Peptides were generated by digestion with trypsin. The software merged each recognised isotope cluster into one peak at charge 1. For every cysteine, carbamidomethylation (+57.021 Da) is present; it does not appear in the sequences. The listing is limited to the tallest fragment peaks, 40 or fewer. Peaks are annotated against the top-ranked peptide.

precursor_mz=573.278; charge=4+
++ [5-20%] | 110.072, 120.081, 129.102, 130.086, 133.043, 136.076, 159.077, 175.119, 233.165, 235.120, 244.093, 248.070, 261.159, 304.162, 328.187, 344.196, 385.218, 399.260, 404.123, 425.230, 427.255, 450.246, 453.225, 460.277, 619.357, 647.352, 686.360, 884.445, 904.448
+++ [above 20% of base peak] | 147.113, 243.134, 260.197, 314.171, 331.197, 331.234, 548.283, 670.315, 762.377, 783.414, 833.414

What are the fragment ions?
147.113 -> y1 +K, 331.197 -> y3 +PS, 686.360 -> y6 +AFH, 783.414 -> y7 +P, 385.218 -> b3 +IRD, 548.283 -> b4 +Y, 647.352 -> b5 +V, 762.377 -> b6 +D, 833.414 -> b7 +A, 904.448 -> b8 +A, 129.102 -> y1-H2O, 130.086 -> y1-NH3, 314.171 -> y3-NH3, 450.246 -> y4-H2O, 619.357 -> a5, 159.077 -> int AS, 235.120 -> int HP, 244.093 -> int EN, 248.070 -> int SC, 404.123 -> int CEN, 453.225 -> int PAFH, 110.072 -> H immonium, 120.081 -> F immonium, 133.043 -> C(cam) immonium, 136.076 -> Y immonium

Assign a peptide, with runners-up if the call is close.
IRDYVDAASCENLPAFHPSK (confidence 99%)

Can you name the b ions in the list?
b3, b4, b5, b6, b7 and b8.

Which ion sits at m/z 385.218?
m/z 385.218, ion b3, the first 3 residues (IRD), charge 1+.

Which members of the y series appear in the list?
y1, y3, y6 and y7.

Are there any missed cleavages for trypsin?
Uncut after R2; total 1.